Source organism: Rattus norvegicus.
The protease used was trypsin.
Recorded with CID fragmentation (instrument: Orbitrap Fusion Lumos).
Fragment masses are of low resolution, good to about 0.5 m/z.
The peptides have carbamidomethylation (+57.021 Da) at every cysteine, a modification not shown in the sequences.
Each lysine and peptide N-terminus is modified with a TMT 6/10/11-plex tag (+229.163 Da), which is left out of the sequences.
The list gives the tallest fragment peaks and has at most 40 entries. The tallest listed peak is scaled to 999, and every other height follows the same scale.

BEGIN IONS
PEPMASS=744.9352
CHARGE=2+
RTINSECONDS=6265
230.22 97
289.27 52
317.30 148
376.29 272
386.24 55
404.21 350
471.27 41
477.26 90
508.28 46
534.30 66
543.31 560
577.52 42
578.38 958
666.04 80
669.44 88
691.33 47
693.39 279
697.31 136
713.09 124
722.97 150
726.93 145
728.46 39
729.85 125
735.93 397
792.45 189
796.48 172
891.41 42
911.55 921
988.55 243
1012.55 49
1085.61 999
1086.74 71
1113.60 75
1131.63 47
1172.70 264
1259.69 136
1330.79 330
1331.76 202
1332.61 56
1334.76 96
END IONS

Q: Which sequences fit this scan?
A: SSPPVVDTTK
Posterior probability: 0.99

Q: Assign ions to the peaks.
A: [(376.29, "y1"), (477.26, "y2"), (578.38, "y3"), (693.39, "y4"), (792.45, "y5"), (891.41, "y6"), (988.55, "y7"), (1085.61, "y8"), (543.31, "y8++"), (1172.70, "y9"), (317.30, "b1"), (404.21, "b2"), (697.31, "b5"), (796.48, "b6"), (911.55, "b7"), (1012.55, "b8"), (1113.60, "b9"), (534.30, "y8-H2O++"), (386.24, "b2-H2O"), (289.27, "a1"), (669.44, "a5"), (735.93, "parent-H2O++"), (1086.74, "y8 isotope")]